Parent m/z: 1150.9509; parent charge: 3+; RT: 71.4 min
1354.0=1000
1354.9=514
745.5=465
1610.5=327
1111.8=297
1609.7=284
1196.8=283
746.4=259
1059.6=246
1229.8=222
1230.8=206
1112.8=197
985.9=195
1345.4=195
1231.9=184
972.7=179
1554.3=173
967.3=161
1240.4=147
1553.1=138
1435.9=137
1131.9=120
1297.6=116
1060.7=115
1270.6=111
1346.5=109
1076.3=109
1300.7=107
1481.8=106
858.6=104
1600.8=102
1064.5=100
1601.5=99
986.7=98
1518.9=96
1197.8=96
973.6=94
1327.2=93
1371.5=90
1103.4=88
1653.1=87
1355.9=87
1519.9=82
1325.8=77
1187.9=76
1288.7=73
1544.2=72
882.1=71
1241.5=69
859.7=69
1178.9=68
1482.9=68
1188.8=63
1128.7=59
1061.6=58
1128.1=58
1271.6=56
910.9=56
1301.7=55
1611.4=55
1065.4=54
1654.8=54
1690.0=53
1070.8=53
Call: IINQLESNGQVERPALGISMAGLSNLPSDVISK (confidence 99%)
Molecular formula: C148H252N42O50S | Calculated monoisotopic mass: 3449.8188 Da | Intensity explained: 61% | Bond coverage: 16 of 32 | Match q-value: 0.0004 | Observed mass: 3449.831 Da | Order not fixed by the main ion series: I1-S7, G9-V11, P14-L16, G17-I18, S19-M20, G22-L23, P27-V30
Assignments:
  745.5 y7
  858.6 y8 +L
  972.7 y9 +N
  1059.6 y10 +S
  1229.8 y12 +GL
  1300.7 y13 +A
  1518.9 y15 +SM
  985.9 y20++
  1128.1 y22++ +ER
  1270.6 y25++ +GQV
  1327.2 y26++ +N
  1325.8 b12
  1481.8 b13 +R
  882.1 b16++ +PAL
  967.3 b18++ +GI
  1076.3 b20++ +SM
  1111.8 b21++ +A
  1240.4 b24++ +GLS
  1354.0 b26++ +NL
  1553.1 b30++
  1609.7 b31++ +I
  1653.1 b32++ +S
  1187.9 b23-H2O++
  1196.8 b23++ or b11
  1297.6 b25++ or a12
  746.4 y7 M+1
  859.7 y8 M+1
  973.6 y9 M+1
  1060.7 y10 M+1
  1230.8 y12 M+1
  1301.7 y13 M+1
  1519.9 y15 M+1

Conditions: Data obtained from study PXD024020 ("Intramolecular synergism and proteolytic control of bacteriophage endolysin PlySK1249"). Organisms in this study: Streptococcus agalactiae FSL S3-026 and Streptococcus dysgalactiae subsp. equisimilis SK1249. Enzyme: trypsin. Fragment masses are of low resolution, good to about 0.5 m/z.